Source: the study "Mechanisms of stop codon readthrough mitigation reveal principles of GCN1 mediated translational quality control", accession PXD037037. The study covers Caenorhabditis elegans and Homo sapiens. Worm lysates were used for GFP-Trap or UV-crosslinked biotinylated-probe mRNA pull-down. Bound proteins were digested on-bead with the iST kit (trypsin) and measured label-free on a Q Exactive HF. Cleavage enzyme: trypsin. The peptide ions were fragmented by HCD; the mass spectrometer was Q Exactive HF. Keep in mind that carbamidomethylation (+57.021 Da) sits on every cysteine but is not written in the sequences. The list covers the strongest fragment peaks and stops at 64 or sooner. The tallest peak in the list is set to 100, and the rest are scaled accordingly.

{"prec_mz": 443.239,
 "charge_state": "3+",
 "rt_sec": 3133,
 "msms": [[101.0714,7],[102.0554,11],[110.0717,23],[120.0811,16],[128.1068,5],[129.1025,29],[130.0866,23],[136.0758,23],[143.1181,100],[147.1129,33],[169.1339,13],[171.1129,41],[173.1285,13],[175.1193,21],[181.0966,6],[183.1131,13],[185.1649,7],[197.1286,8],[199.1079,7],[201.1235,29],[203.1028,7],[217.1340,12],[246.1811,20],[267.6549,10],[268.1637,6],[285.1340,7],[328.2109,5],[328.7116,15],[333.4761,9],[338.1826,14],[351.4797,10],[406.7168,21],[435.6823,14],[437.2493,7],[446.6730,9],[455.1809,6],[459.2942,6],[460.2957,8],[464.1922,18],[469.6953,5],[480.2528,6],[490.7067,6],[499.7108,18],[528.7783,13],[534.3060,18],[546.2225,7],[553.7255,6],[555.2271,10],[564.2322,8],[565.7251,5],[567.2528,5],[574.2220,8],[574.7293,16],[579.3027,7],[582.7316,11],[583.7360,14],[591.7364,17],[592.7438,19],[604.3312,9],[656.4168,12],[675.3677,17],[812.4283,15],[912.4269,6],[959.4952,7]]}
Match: AVTPFHATQEVK (prob. 99%)
Mods: none; Chemical formula: C60H94N16O18; Species: Caenorhabditis elegans
Peaks accounted for:
101.0714 Q immonium
102.0554 E immonium
110.0717 H immonium
120.0811 F immonium
129.1025 y1-H2O
130.0866 y1-NH3
143.1181 a2
147.1129 y1
171.1129 b2
173.1285 internal-VT-CO
181.0966 internal-TP-H2O
183.1131 internal-VT-H2O
199.1079 internal-TP
201.1235 internal-VT
246.1811 y2
285.1340 internal-FH
406.7168 y7 2+
480.2528 y8 2+
528.7783 y9 2+
579.3027 y10 2+
604.3312 y5
675.3677 y6
812.4283 y7
959.4952 y8